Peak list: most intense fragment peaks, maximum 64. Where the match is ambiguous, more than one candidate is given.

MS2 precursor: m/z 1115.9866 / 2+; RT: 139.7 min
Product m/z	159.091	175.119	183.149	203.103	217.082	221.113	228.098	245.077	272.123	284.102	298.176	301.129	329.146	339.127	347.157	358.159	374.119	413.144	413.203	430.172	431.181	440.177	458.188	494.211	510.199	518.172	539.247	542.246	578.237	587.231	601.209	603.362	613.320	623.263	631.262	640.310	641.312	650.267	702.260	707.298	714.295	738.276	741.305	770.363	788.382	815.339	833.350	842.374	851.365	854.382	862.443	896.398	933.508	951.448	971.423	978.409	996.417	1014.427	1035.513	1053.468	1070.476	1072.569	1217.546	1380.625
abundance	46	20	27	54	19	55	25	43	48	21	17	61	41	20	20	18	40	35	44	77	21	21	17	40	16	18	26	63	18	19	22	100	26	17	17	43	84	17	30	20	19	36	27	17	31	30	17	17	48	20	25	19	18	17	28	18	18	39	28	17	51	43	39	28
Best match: WNEPISDEVFYLDEEGSTT
Conf.: 0.99
Modifications: none
Chemical formula: C99H139N21O38
Monoisotopic mass: 2229.9590 Da
Explained intensity: 59%
From protein: N(4)-bis(aminopropyl)spermidine synthase (bpsA, A0A7C5L316)
Residues: 337-355
Protein's organism: Aquifex aeolicus
Measured neutral mass: 2229.959 Da
Peak assignments:
int PISDEV 641.312
b3 430.172
int PISDE 542.246
b2 301.129
y2 221.113
y2-H2O 203.103
b9 1070.476
y8 851.365
Imm-W 159.091
int PISD 413.203
b5 640.310
int DE 245.077
y5 494.211
int DEE 374.119
b10 1217.546
y9 1014.427
y7 738.276
b3-NH3 413.144
b11 1380.625
b8 971.423
int EVFY 539.247
int SDEV 431.181
b2-NH3 284.102
y4-H2O 347.157
int DE-CO 217.082
y9-H2O 996.417
int LDE 358.159
b7 842.374
y6 623.263
y8-H2O 833.350
b9-NH3 1053.468
int PIS 298.176
b4-NH3 510.199

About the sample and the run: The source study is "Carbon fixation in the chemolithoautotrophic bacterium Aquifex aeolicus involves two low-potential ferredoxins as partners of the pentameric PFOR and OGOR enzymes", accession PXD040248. Taxonomy: Aquifex aeolicus. Conditions of this sample: strain: VF5; material: cells; medium: SME mineral medium with H2/CO2 and thiosulfate; time: late exponential phase; extract: soluble fraction. Peptides were generated by digestion with trypsin. The mass spectrometer used was Q Exactive, with HCD as the fragmentation method.